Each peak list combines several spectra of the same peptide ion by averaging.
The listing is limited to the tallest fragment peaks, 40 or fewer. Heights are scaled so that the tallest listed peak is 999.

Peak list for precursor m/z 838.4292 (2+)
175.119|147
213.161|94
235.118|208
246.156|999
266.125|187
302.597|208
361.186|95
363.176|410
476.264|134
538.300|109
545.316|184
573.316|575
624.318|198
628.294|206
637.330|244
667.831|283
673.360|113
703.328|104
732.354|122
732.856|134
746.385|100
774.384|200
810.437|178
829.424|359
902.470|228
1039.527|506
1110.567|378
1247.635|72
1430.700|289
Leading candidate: VLESHAHTQQAIDAR (confidence 99%)
Modified residues: none
Calculated mass: 1674.8438 Da
Share of listed intensity explained: 65%
Cleavages seen: 10 of 14
Order not fixed by the main ion series: V1-L2, T8-Q9, Q10-I12
Explained peaks:
| m/z | ion |
|---|---|
| 246.156 | y(2) |
| 1039.527 | y(9) |
| 1110.567 | y(10) |
| 829.424 | precursor-H2O^2+ |
| 1430.700 | b(13) |
| 667.831 | y(12)^2+ |
| 637.330 | b(6) |
| 902.470 | y(8) |
| 774.384 | b(7) |
| 624.318 | y(11)^2+ |
| 175.119 | y(1) |
| 732.856 | y(13)^2+ isotope |
| 732.354 | y(13)^2+ |
| 673.360 | y(6) |
| 746.385 | a(7) |
| 361.186 | y(3) |
| 213.161 | b(2) |
| 1247.635 | y(11) |

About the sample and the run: The origin of the sample is Escherichia coli. Dissociation method: HCD.